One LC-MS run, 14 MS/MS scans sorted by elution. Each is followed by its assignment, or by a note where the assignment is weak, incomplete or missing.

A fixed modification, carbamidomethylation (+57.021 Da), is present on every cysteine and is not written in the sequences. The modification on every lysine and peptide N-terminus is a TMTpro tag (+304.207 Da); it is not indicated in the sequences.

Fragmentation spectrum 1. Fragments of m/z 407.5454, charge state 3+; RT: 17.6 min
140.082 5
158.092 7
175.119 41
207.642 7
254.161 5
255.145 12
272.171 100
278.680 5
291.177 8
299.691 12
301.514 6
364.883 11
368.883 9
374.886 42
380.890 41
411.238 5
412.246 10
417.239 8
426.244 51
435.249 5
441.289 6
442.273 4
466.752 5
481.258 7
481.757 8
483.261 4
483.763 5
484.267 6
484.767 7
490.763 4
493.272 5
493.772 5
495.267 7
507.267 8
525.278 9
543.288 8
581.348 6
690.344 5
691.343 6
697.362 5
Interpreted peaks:
158.092 y(1)-NH3
175.119 y(1)
254.161 y(2)-H2O
255.145 y(2)-NH3
272.171 y(2)
291.177 b(2)-NH3²⁺
299.691 b(2)²⁺
374.886 parent-H3PO4³⁺
426.244 b(5)-H3PO4²⁺
442.273 b(1)
525.278 y(5)-H3PO4
581.348 b(2)-NH3
Peptide call: HRPSS[+79.9663]PR
Certainty: fairly confident
Alternative assignments: n/a
Matched intensity: 59%
Bonds covered: 4 of 6
From protein: Ubiquitin carboxyl-terminal hydrolase 42 (USP42, Q9H9J4)
Organism: Homo sapiens

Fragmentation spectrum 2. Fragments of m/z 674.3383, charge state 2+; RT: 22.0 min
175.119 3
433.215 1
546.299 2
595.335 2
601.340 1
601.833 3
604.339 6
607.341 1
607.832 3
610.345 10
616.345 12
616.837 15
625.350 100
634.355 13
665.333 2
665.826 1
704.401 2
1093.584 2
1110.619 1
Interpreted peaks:
175.119 y(1)
433.215 y(4)
546.299 y(5)
625.350 parent-H3PO4²⁺
665.333 parent-H2O²⁺
665.826 parent-NH3²⁺
704.401 b(4)-H3PO4
Peptide call: RS[+79.9663]SSLGSNR
Certainty: doubtful
Alternative assignments: RSSS[+79.9663]LGSNR - doubtful; RSS[+79.9663]SLGSNR - doubtful
Positional isomers that this scan does not fully resolve.
From protein: Zinc finger CCCH domain-containing protein 13 (ZC3H13, Q5T200)
Organism: Homo sapiens

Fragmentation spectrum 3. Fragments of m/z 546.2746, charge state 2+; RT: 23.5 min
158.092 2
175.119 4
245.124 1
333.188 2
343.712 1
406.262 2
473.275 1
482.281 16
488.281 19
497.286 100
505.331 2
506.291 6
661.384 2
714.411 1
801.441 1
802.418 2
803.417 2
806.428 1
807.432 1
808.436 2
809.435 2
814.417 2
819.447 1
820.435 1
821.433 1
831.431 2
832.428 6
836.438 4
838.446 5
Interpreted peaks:
158.092 y(1)-NH3
175.119 y(1)
245.124 y(2)-NH3
333.188 y(3)
406.262 b(1)
497.286 parent-H3PO4²⁺
505.331 b(2)
661.384 b(4)-H3PO4
819.447 b(6)-H3PO4
Peptide call: TVSS[+79.9663]ASR
Certainty: tentative
Alternative assignments: TVS[+79.9663]SASR - tentative
Positional isomers that this scan does not fully resolve.
From protein: Electrogenic sodium bicarbonate cotransporter 1 (SLC4A4, Q9Y6R1)
Organism: Homo sapiens

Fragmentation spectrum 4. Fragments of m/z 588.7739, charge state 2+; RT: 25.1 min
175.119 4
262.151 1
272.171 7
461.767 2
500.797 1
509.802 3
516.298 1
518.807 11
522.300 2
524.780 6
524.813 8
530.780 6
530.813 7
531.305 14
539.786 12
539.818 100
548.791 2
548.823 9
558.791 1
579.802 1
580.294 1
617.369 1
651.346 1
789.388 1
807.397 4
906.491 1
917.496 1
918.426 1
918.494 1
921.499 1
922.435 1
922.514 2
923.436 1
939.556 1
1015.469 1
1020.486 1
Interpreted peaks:
175.119 y(1)
272.171 y(2)
539.786 parent-H3PO4²⁺
651.346 b(3)
807.397 b(5)-H3PO4
Peptide call: SMQSS[+79.9663]PR
Certainty: leaning
Alternative assignments: SMQS[+79.9663]SPR - doubtful
Positional isomers that this scan does not fully resolve.

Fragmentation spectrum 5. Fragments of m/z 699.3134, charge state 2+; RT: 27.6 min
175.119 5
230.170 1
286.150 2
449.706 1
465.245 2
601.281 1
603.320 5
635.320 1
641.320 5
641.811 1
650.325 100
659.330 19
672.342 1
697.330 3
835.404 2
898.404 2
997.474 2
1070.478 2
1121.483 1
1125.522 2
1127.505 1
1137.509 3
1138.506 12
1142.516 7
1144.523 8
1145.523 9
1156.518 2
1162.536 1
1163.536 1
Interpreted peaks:
175.119 y(1)
286.150 y(2)-NH3
465.245 b(1)
603.320 y(6)
650.325 parent-H3PO4²⁺
672.342 y(7)-H3PO4
697.330 b(3)-H3PO4
835.404 y(8)-H3PO4
898.404 b(6)-H3PO4
997.474 b(7)-H3PO4
1125.522 b(8)-H3PO4
Peptide call: CYS[+79.9663]GGSVQR
Certainty: confident
Alternative assignments: n/a
Matched intensity: 62%
Bonds covered: 3 of 8
From protein: Protein FAM53B (FAM53B, Q14153)
Organism: Homo sapiens

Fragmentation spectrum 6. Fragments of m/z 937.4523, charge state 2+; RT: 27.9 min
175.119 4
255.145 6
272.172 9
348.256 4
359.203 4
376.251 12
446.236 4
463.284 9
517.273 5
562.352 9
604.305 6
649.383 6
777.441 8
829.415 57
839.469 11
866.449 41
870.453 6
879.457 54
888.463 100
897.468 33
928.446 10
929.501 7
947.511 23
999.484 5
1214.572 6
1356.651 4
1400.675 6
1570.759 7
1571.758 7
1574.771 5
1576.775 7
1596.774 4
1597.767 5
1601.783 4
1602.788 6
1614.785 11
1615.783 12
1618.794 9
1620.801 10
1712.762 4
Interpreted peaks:
175.119 y(1)
255.145 y(2)-NH3
272.172 y(2)
348.256 a(1)
359.203 y(3)
376.251 b(1)
446.236 y(4)
463.284 b(2)
517.273 y(5)
562.352 b(3)
604.305 y(6)
649.383 b(4)
777.441 b(5)
829.415 y(8)
888.463 parent-H3PO4²⁺
928.446 parent-H2O²⁺
947.511 b(7)-H3PO4
999.484 y(10)-H3PO4
1214.572 y(12)-H3PO4
1400.675 y(14)-H3PO4
Peptide call: ASVSQTS[+79.9663]PQSASSPR
Certainty: fairly confident
Alternative assignments: ASVSQT[+79.9663]SPQSASSPR - doubtful
Positional isomers that this scan does not fully resolve.
Matched intensity: 54%
Bonds covered: 12 of 14
From protein: RB1-inducible coiled-coil protein 1 (RB1CC1, Q8TDY2)
Organism: Homo sapiens

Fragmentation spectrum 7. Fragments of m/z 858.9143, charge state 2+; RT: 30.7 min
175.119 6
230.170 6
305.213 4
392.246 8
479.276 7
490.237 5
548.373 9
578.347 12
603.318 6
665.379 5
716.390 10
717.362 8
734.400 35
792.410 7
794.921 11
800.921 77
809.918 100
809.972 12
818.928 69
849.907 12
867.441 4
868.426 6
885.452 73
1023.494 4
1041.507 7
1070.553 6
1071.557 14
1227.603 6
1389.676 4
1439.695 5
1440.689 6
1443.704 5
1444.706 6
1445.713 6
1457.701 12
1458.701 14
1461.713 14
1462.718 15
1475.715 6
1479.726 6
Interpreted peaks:
175.119 y(1)
305.213 intact tag
392.246 b(1)
479.276 b(2)
490.237 y(4)
578.347 b(3)
603.318 y(5)
665.379 b(4)
717.362 y(6)
734.400 b(5)-H3PO4
809.918 parent-H3PO4²⁺
849.907 parent-H2O²⁺
867.441 y(8)-H2O
868.426 y(8)-NH3
885.452 y(8)
1041.507 y(10)-H3PO4
1227.603 b(9)
Peptide call: SSVSS[+79.9663]PANINNSR
Certainty: confident
Alternative assignments: n/a
Matched intensity: 49%
Bonds covered: 9 of 12
From protein: Mineralocorticoid receptor (NR3C2, P08235)
Organism: Homo sapiens

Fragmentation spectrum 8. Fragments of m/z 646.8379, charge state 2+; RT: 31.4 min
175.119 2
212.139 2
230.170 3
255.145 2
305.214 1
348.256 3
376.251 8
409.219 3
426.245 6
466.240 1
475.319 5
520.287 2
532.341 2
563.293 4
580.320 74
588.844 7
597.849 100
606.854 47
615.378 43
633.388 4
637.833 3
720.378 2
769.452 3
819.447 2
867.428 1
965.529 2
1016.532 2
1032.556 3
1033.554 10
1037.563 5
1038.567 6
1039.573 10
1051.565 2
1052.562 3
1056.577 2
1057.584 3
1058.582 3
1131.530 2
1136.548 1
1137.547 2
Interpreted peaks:
175.119 y(1)
255.145 y(2)-NH3
305.214 intact tag
348.256 a(1)
376.251 b(1)
409.219 y(4)-NH3
426.245 y(4)
466.240 y(5)-NH3
475.319 b(2)
532.341 b(3)
563.293 y(6)-NH3
580.320 y(6)
597.849 parent-H3PO4²⁺
615.378 b(4)-H3PO4
637.833 parent-H2O²⁺
720.378 y(8)-H3PO4
769.452 b(6)-H3PO4
819.447 y(9)-H3PO4
867.428 b(6)
Peptide call: AVGT[+79.9663]PGPGPR
Certainty: confident
Alternative assignments: n/a
Matched intensity: 69%
Bonds covered: 6 of 9
From protein: GRB2-associated and regulator of MAPK protein 2 (GAREM2, Q75VX8)
Organism: Homo sapiens

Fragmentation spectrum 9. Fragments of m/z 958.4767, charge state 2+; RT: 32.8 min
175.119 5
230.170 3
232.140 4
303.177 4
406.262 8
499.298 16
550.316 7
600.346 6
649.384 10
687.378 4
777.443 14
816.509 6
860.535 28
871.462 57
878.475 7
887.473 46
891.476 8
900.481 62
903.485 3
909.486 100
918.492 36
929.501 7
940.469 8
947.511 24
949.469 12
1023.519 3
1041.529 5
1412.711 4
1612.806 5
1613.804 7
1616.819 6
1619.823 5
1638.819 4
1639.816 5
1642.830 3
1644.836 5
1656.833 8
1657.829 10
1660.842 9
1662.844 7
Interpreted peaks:
175.119 y(1)
232.140 y(2)
303.177 y(3)
406.262 b(1)
499.298 y(5)
550.316 b(3)
600.346 y(6)
649.384 b(4)
687.378 y(7)
777.443 b(5)
871.462 y(9)
909.486 parent-H3PO4²⁺
947.511 b(7)-H3PO4
949.469 parent-H2O²⁺
1041.529 y(11)-H3PO4
1412.711 y(15)-H3PO4
Peptide call: TGSVQTS[+79.9663]PSSTPVAGR
Certainty: confident
Alternative assignments: n/a
Matched intensity: 49%
Bonds covered: 11 of 15
From protein: Regulating synaptic membrane exocytosis protein 2 (RIMS2, Q9UQ26)
Organism: Homo sapiens

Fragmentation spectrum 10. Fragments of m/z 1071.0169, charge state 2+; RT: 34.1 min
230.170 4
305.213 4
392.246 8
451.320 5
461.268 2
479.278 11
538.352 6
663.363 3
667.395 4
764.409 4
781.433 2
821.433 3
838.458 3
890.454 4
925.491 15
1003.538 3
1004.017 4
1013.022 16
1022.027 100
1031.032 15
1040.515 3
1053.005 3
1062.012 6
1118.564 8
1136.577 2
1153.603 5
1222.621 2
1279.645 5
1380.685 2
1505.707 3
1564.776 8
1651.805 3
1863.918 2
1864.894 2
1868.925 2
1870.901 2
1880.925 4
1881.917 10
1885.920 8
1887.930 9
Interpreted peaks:
305.213 intact tag
392.246 b(1)
451.320 y(1)
461.268 b(2)-H2O
479.278 b(2)
538.352 y(2)
663.363 b(4)
667.395 y(3)
764.409 b(5)
781.433 y(4)
821.433 b(6)
838.458 y(5)
890.454 b(7)-H3PO4
925.491 y(6)
1003.538 b(8)-H3PO4
1022.027 parent-H3PO4²⁺
1040.515 y(7)
1062.012 parent-H2O²⁺
1118.564 b(9)-H3PO4
1136.577 y(8)-NH3
1153.603 y(8)
1222.621 y(9)-H3PO4
1279.645 y(10)-H3PO4
1380.685 y(11)-H3PO4
1505.707 b(13)-H3PO4
1564.776 y(13)-H3PO4
1651.805 y(14)-H3PO4
Peptide call: SSPSTGS[+79.9663]LDSGNESK
Certainty: confident
Alternative assignments: n/a
Matched intensity: 74%
Bonds covered: 13 of 14
From protein: Arf-GAP with coiled-coil, ANK repeat and PH domain-containing protein 2 (ACAP2, Q15057)
Organism: Homo sapiens

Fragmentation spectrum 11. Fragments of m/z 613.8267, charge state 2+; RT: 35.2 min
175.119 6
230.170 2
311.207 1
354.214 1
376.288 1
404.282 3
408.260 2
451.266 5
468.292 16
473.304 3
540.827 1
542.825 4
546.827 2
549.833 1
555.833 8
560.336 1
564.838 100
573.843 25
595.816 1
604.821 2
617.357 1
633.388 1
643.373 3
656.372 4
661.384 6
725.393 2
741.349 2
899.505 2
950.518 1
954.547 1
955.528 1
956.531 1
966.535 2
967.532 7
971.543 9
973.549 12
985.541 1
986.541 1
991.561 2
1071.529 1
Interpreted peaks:
175.119 y(1)
354.214 y(3)-NH3
376.288 a(1)
404.282 b(1)
451.266 y(4)-NH3
468.292 y(4)
473.304 b(2)-H3PO4
560.336 b(3)-H3PO4
564.838 parent-H3PO4²⁺
604.821 parent-H2O²⁺
656.372 y(6)
661.384 b(4)-H3PO4
725.393 y(7)-H3PO4
741.349 b(4)-H2O
954.547 b(7)-H3PO4
Peptide call: VS[+79.9663]STPPVR
Certainty: fairly confident
Alternative assignments: n/a
Matched intensity: 62%
Bonds covered: 4 of 7
From protein: Pecanex-like protein 3 (PCNX3, Q9H6A9)
Organism: Homo sapiens

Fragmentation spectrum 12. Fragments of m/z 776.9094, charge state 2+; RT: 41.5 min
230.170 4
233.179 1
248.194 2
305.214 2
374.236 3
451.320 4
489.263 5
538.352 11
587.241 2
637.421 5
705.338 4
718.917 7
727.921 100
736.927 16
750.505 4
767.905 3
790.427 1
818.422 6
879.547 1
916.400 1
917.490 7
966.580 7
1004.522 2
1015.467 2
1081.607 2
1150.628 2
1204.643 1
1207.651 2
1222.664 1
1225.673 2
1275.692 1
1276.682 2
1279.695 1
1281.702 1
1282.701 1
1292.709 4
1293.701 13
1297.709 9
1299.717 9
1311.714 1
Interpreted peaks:
305.214 intact tag
451.320 y(1)
489.263 b(2)-H3PO4
538.352 y(2)
587.241 b(2)
637.421 y(3)
705.338 b(4)-H3PO4
727.921 parent-H3PO4²⁺
750.505 y(4)
767.905 parent-H2O²⁺
818.422 b(5)-H3PO4
879.547 y(5)
916.400 b(5)
917.490 b(6)-H3PO4
966.580 y(6)
1004.522 b(7)-H3PO4
1015.467 b(6)
1081.607 y(7)
Peptide call: S[+79.9663]DSELVSK
Certainty: confident
Alternative assignments: n/a
Matched intensity: 66%
Bonds covered: 7 of 7
From protein: Phosphatidate phosphatase LPIN1 (LPIN1, Q14693)
Organism: Homo sapiens

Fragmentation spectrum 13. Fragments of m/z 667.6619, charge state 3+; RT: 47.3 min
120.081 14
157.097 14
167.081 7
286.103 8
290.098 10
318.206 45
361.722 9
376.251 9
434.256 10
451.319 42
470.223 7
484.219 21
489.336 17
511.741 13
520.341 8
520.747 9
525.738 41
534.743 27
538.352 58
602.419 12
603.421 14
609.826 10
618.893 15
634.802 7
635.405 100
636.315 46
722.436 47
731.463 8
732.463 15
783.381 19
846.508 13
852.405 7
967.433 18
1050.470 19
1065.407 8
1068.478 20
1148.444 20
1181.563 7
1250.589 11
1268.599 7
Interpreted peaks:
120.081 imm(F)
318.206 y(3)²⁺
361.722 y(4)²⁺
434.256 b(1)
451.319 y(1)
520.341 y(2)-H2O
538.352 y(2)
635.405 y(3)
636.315 b(3)
722.436 y(4)
783.381 b(4)
852.405 b(5)-H3PO4
967.433 b(6)-H3PO4
1065.407 b(6)
1068.478 b(7)-H3PO4
1148.444 b(7)-H2O
1181.563 b(8)-H3PO4
1268.599 b(9)-H3PO4
Peptide call: ESDFS[+79.9663]DTLSPSK
Certainty: confident
Alternative assignments: n/a
Matched intensity: 61%
Bonds covered: 8 of 11
From protein: Sarcolemmal membrane-associated protein (SLMAP, Q14BN4)
Organism: Homo sapiens

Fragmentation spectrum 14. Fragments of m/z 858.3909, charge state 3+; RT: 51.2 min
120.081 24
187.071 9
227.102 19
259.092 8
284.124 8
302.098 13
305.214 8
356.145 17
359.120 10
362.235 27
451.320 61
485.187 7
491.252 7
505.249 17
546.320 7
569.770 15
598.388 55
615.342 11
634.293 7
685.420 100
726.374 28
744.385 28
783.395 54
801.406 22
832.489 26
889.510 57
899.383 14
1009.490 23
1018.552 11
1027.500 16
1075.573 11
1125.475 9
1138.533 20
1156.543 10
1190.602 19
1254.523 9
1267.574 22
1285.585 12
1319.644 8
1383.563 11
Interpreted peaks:
120.081 imm(F)
187.071 internal EG
227.102 internal PE
259.092 internal EE
284.124 internal EGP
302.098 internal EDG
305.214 intact tag
356.145 internal PEE
359.120 internal DGEG
362.235 b(1)
451.320 y(1)
485.187 internal PEEE
546.320 b(3)
598.388 y(2)
615.342 b(4)-H3PO4
685.420 y(3)
744.385 b(5)-H3PO4
801.406 b(6)-H3PO4
832.489 y(4)
889.510 y(5)
899.383 b(6)
1018.552 y(6)
1027.500 b(8)-H3PO4
1075.573 y(7)
1125.475 b(8)
1156.543 b(9)-H3PO4
1190.602 y(8)
1254.523 b(9)
1285.585 b(10)-H3PO4
1319.644 y(9)
1383.563 b(10)
Peptide call: GPSS[+79.9663]EGPEEEDGEGFSFK
Certainty: fairly confident
Alternative assignments: n/a
Matched intensity: 77%
Bonds covered: 13 of 17
From protein: Matrix-remodeling-associated protein 7 (MXRA7, P84157)
Organism: Homo sapiens

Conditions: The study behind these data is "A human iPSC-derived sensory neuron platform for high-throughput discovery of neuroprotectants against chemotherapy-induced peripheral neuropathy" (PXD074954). Sample origin: Homo sapiens. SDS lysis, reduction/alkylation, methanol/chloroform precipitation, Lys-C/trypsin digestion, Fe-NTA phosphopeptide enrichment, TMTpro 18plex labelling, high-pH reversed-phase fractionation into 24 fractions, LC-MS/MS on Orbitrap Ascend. Conditions of this sample: run type: fraction series; extract: Fe-NTA phosphopeptide enrichment; fraction: 11. Digest: trypsin. The peptide ions were fragmented by HCD; the mass spectrometer was Orbitrap Ascend.